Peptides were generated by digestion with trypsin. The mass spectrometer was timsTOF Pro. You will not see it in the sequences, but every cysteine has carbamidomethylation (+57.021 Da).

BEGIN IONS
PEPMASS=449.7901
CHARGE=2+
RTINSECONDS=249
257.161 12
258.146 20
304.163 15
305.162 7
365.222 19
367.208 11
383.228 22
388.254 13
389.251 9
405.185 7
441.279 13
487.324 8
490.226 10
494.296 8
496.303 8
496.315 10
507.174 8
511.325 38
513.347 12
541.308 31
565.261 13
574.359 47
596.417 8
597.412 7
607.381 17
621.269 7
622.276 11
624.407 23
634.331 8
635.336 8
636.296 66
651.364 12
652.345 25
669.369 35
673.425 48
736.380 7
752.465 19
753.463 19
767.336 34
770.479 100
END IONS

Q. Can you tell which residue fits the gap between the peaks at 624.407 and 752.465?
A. The match is glutamine (Q): gap 128.058, residue mass 128.059.

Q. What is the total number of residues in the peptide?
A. The peptide has 8 residues.

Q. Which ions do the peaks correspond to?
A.
388.254 y3
487.324 y4
574.359 y5
673.425 y6
770.479 y7
511.325 b5
624.407 b6
752.465 b7
257.161 y2-H2O
258.146 y2-NH3
494.296 b5-NH3
607.381 b6-NH3
596.417 a6
441.279 precursor-NH3++
383.228 int PVSV
496.315 int PVSVI

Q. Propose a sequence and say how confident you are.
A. KPVSVIQK, probability 99%

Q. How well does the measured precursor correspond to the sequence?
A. With a calculated m/z of 449.7897, the error comes to +1.0 ppm.